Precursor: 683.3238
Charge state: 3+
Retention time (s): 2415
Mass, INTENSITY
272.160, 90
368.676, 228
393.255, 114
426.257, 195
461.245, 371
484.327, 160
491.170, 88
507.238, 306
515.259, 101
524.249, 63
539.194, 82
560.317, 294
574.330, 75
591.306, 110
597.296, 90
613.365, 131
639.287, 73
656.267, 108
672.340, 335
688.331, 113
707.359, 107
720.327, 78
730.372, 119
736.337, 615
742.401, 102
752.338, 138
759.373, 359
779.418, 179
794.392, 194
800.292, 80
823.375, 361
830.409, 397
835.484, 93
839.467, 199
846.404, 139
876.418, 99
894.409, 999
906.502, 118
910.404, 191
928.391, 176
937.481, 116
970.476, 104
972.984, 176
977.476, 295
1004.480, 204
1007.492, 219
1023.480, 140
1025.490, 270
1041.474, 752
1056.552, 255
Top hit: GGFM[+15.9949]EFDKLIASPDMM[+15.9949]VK
Estimated probability: 50%
Not ruled out: GGFM[+15.9949]EFDKLIASPDM[+15.9949]MVK 40%
Precursor neutral mass: 2046.950 Da
What each peak is for the first candidate:
272.160  int. IAS
368.676  y6++
507.238  y4-NH3
639.287  y5
672.340  y6-CH4SO
736.337  y6
759.373  y7-CH4SO
800.292  b7
823.375  y7
830.409  y8-CH4SO
894.409  y8
928.391  b8
977.476  b9-CH4SO
1007.492  y9
1023.480  b9-H2O
1041.474  b9

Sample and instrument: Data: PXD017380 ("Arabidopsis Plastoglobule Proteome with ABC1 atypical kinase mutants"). Taxon: Arabidopsis thaliana. Experimental condition: strain: Col-0; time: 2.5 weeks growth; medium: soil, 16 hour photoperiod. Protease used: trypsin. Instrument of acquisition: Q Exactive.